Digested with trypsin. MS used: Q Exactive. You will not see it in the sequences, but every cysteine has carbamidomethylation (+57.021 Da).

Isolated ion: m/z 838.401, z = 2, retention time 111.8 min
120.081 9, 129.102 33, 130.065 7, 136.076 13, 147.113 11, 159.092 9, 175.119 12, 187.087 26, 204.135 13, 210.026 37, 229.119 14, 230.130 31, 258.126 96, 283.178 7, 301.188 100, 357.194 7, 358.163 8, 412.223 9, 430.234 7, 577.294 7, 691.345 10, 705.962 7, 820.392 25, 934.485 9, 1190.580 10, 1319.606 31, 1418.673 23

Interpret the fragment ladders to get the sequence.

From precursor m/z 838.401 and charge 2+, the neutral mass comes to 1674.787 Da.

From a start of water plus a proton (19.018), the y ions read from the C-terminal end:
y1 147.113: +128.095 = K
y2 204.135: +57.022 = G
y3 301.188: +97.053 = P
y4 430.234: +129.046 = E
y5 577.294: +147.060 = F
y6 691.345: +114.051 = N
y7 820.392: +129.047 = E
y ion 1190.580: +370.188 = a gap of unknown composition
y ion 1319.606: +129.026 = E
y ion 1418.673: +99.067 = V
Remainder from the last y ion to MH+: 257.12 = possibly A + W, or E + K (order not shown)

b series read N-terminus first; origin at a proton (1.007):
b2 258.126: +257.119 = possibly A + W, or E + K, or E + Q (order not shown)
b3 357.194: +99.068 = V

Putting the steps together: {257.119}VE{370.188}ENFEPGK. This is not a full sequence.

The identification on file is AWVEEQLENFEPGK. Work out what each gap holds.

257.119 = AW (calculated 257.116)
370.188 = EQL (calculated 370.185)
The whole peptide comes to 1674.789 Da, against 1674.787 measured.

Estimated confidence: 99%
Peak assignments: 147.113 = y(1) | 204.135 = y(2) | 301.188 = y(3) | 430.234 = y(4) | 577.294 = y(5) | 691.345 = y(6) | 820.392 = y(7) | 1190.580 = y(10) | 1319.606 = y(11) | 1418.673 = y(12) | 258.126 = b(2) | 357.194 = b(3) | 129.102 = y(1)-H2O | 283.178 = y(3)-H2O | 412.223 = y(4)-H2O | 230.130 = a(2) | 229.119 = internal VE | 358.163 = internal VEE | 120.081 = F immonium | 159.092 = W immonium